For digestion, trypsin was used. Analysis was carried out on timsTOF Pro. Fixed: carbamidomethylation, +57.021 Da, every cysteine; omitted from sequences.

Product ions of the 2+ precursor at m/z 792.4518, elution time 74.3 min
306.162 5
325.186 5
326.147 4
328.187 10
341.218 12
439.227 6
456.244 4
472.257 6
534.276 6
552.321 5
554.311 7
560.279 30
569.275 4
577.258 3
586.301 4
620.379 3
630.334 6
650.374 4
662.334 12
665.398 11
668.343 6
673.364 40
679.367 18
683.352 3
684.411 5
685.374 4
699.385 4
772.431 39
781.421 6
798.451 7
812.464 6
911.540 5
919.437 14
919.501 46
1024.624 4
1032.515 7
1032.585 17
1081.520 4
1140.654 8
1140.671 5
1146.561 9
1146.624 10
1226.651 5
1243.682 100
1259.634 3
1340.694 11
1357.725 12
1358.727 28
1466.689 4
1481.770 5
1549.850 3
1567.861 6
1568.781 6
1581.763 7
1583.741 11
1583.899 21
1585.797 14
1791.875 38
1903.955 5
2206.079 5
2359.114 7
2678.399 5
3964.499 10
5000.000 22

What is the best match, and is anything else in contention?
LINPNLFVLGQEAR
Estimated probability: 99%

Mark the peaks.
m/z 325.186: int INP
m/z 326.147: int NPN
m/z 341.218: b3
m/z 439.227: int INPN
m/z 472.257: int PNLF
m/z 552.321: b5
m/z 560.279: y5
m/z 665.398: b6
m/z 673.364: y6
m/z 679.367: y12(2+)
m/z 684.411: int PNLFVL
m/z 772.431: y7
m/z 812.464: b7
m/z 911.540: b8
m/z 919.501: y8
m/z 1024.624: b9
m/z 1032.585: y9
m/z 1146.624: y10
m/z 1226.651: y11-NH3
m/z 1243.682: y11
m/z 1340.694: y12-NH3
m/z 1357.725: y12
m/z 1583.899: p

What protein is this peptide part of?
26S proteasome non-ATPase regulatory subunit 14 (EDS130_LOCUS2879, A0A813Q5W6, Adineta ricciae), residues 181 to 194 (shared; other genes: 2).

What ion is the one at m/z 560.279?
mz=560.279; ion=y5; description=the last 5 residues (GQEAR), charge 1+